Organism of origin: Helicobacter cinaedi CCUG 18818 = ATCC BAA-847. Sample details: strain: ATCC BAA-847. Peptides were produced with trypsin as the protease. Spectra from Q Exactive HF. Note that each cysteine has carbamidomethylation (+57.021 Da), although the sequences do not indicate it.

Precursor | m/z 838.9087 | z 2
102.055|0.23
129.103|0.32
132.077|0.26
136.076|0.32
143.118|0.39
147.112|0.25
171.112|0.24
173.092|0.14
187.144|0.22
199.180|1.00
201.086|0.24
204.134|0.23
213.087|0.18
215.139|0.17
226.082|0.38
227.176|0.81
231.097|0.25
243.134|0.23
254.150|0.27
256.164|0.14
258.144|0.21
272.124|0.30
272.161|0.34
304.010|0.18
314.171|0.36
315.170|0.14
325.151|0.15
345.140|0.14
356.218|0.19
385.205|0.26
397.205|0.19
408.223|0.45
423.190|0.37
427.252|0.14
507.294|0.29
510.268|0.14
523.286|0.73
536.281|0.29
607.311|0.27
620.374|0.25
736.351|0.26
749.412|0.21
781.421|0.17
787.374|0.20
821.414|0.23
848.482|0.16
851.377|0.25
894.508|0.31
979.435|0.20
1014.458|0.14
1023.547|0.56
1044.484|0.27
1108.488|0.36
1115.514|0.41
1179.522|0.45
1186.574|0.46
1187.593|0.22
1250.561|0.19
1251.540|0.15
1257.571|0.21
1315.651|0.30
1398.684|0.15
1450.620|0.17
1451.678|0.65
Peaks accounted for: 199.18 a(2); 227.18 b(2); 1179.52 y(10); 1115.51 y(10)-64; 423.19 y(3); 1108.49 y(9); 314.17 internal LEA; 129.10 y(1)-18; 272.12 internal EAA; 536.28 y(4); 607.31 y(5); 1044.48 y(9)-64; 736.35 y(6); 385.21 internal LEAA; 147.11 y(1); 851.38 y(7); 102.06 imm E; 258.14 y(2)-18; 979.44 y(8); 1250.56 y(11); 356.22 b(3); 1450.62 y(13); 427.25 b(4)
Shortlist:
1) LLEAAAEQDEALM[+15.9949]EK (99%)
Modified residues: oxidation on M13
Formula: C70H117N17O28S
Matched intensity: 41%
From protein: Elongation factor G (fusA, A0AAI8MNR2)
Protein positions: 215-229
Organism: Helicobacter cinaedi
Precursor neutral mass: 1675.803 Da
Residues whose order the peaks leave open: M13-E14